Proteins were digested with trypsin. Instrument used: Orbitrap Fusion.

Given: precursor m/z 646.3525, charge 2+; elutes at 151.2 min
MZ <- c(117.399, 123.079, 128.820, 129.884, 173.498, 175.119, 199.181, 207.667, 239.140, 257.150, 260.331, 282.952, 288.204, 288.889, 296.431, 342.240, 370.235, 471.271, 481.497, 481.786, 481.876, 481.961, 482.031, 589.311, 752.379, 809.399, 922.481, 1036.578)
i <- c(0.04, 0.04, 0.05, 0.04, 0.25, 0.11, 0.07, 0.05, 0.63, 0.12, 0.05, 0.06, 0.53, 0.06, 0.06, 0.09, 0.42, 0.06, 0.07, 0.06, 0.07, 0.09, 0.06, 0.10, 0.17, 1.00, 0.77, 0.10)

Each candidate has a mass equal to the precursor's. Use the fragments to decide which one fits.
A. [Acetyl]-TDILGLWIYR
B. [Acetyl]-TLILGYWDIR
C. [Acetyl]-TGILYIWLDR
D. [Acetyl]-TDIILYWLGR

Best fit: B

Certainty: high, 99%
Fragment annotation: 175.119 y1, 239.140 b2-H2O, 257.150 b2, 288.204 y2, 342.240 a3, 370.235 b3, 589.311 y4, 752.379 y5, 809.399 y6, 922.481 y7